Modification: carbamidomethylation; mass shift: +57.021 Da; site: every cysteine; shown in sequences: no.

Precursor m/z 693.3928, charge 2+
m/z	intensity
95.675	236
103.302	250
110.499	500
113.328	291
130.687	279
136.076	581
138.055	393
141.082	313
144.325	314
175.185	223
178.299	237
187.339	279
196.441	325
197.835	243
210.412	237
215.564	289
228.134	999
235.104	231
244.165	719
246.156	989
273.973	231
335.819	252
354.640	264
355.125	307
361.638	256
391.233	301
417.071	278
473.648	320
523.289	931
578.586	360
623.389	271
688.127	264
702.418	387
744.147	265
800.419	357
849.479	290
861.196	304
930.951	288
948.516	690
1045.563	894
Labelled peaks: y2 (246.156), y8 (948.516), y9 (1045.563), y9++ (523.289), b2 (228.134), immonium Y (136.076)
Peptide call: LNLPPYLTIDAR
Confidence: 0.90
PTMs: none
Calculated monoisotopic mass: 1384.7715 Da
Precursor error: -0.3 ppm
Backbone bonds with an ion: 4 of 11
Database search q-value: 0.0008
Source protein: Ribosomal protein S6 kinase beta-2 (RPS6KB2, A0A671V0C7)
Protein's organism: Sparus aurata
Observed mass: 1384.771 Da
Order not shown by the fragments: L1-N2, P5-D10, A11-R12

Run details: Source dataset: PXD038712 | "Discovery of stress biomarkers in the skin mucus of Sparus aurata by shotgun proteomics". Organism: Sparus aurata. The protein sample was treated with trypsin for digestion. Instrument = Q Exactive.